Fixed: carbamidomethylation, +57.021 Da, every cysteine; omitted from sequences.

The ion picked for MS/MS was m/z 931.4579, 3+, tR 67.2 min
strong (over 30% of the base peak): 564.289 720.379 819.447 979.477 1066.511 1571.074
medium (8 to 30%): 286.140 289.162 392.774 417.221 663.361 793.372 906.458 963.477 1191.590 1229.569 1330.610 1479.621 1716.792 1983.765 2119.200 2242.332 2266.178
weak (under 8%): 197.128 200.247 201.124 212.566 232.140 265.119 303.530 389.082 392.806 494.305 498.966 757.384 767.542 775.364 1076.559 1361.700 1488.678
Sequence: KEDYGTVIGIDLGTTYSCVGVFQGGR
Match probability: 99%
Modified residues: only the fixed ones
Molecular formula: C122H190N32O41S
Calculated mass: 2791.3487 Da
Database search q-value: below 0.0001
Peaks accounted for:
| m/z | ion |
|---|---|
| 201.124 | int. TV |
| 232.140 | y2 |
| 265.119 | int. TY |
| 286.140 | int. GID |
| 289.162 | y3 |
| 417.221 | y4 |
| 564.289 | y5 |
| 663.361 | y6 |
| 720.379 | y7 |
| 775.364 | b7-H2O |
| 793.372 | b7 |
| 819.447 | y8 |
| 906.458 | b8 |
| 963.477 | b9 |
| 979.477 | y9 |
| 1066.511 | y10 |
| 1076.559 | b10 |
| 1191.590 | b11 |
| 1229.569 | y11 |
| 1330.610 | y12 |
| 1361.700 | b13 |
| 1488.678 | y14 |
| 1716.792 | y16 |

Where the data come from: The biological material was derived from Schistosoma mansoni. Experimental condition: material: esophageal fragment; time: adult, 45 days after mouse infection. The protein sample was treated with trypsin for digestion.